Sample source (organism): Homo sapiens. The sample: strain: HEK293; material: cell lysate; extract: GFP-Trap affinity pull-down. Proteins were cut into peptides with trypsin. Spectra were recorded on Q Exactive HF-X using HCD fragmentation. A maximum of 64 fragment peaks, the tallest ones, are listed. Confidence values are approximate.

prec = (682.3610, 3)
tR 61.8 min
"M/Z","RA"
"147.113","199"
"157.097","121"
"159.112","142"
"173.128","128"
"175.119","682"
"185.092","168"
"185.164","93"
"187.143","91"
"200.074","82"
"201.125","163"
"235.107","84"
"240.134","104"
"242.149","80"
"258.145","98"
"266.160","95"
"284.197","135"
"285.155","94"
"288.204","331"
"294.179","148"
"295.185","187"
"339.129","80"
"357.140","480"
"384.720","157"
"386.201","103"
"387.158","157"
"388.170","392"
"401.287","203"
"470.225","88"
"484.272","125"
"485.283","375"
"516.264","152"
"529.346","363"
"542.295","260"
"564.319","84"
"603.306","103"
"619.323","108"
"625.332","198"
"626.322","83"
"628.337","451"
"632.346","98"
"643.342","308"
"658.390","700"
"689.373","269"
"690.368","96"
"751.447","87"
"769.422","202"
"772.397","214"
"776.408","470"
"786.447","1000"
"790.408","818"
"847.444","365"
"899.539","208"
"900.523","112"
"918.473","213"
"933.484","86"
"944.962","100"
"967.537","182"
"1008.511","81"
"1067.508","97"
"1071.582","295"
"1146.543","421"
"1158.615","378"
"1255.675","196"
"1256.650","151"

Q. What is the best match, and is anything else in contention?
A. KEQGVTFPSGDIQEQLIR, probability 0.99

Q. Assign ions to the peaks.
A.
786.45	y6
790.41	b7
658.39	y5
175.12	y1
357.14	int. PSGD
628.34	y11²⁺
1146.54	b11
1158.62	y10
529.35	y4
288.20	y2
643.34	b6
1071.58	y9
542.30	b5
772.40	b7-H2O
899.54	y7
401.29	y3
769.42	y6-NH3
625.33	b6-H2O
1255.68	y11
185.09	b3-NH3²⁺
201.13	int. VT
384.72	y6-H2O²⁺
516.26	b10²⁺
173.13	int. VT-CO
157.10	int. GV
240.13	b2-H2O
386.20	b3
258.15	b2
285.16	int. QGV
470.23	int. PSGDI
626.32	b6-NH3
242.15	int. IQ

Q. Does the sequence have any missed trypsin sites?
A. The sequence shows 1: after K1.

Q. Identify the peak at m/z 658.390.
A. m/z 658.390 = y5; the last 5 residues (EQLIR), charge 1+.

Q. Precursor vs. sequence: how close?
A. Taking 682.3602 as the calculated m/z, the error equals +1.1 ppm.